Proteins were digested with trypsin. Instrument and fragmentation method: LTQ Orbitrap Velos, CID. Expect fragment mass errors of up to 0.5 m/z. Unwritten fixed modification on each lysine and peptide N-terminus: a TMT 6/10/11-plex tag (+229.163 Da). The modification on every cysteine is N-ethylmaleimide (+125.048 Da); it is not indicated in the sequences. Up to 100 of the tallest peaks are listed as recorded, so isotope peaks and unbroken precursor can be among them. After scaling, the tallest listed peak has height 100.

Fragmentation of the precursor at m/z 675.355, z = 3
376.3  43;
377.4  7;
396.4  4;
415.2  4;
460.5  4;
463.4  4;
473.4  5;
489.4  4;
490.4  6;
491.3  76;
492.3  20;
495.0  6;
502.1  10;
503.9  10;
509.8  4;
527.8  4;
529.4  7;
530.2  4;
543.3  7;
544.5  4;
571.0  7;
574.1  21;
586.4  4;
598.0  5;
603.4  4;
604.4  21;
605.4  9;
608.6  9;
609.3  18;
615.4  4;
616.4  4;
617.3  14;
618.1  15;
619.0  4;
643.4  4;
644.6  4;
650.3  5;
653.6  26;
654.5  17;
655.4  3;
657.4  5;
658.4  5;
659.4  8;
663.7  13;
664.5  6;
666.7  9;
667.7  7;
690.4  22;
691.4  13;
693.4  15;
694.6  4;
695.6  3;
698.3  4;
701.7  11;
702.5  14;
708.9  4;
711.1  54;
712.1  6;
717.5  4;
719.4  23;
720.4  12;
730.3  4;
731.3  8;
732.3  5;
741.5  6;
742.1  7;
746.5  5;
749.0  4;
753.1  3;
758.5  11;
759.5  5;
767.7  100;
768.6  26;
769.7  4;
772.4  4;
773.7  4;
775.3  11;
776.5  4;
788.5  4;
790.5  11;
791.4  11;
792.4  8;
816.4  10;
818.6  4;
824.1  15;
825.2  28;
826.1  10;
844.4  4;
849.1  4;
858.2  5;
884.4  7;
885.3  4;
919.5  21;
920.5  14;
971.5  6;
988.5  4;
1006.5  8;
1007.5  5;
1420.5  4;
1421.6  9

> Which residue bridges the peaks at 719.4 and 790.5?
A residue mass of 71.0, that of alanine (A), matches the observed gap of 71.1.

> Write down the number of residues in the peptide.
Peptide length = 13 residues.

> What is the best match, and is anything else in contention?
AELFTQSCADLDK (near certain)

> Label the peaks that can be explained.
767.7,b11++
491.3,y2
711.1,b10++
376.3,y1
825.2,b12++
653.6,b9++
719.4,y4
690.4,b4
604.4,y3
919.5,b6
492.3,y2 isotope
618.1,b8++
617.3,y8++
920.5,b6 isotope
691.4,b4 isotope
720.4,y4 isotope
791.4,b5
758.5,b11-H2O++
790.5,y5
503.9,b7++
605.4,y3 isotope
1006.5,b7
377.4,y1 isotope
543.3,b3
741.5,y10++
1007.5,b7 isotope
473.4,y2-H2O
586.4,y3-H2O
988.5,b7-H2O
509.8,y6++

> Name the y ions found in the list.
y1, y2, y3, y4, y5, y6, y8 and y10.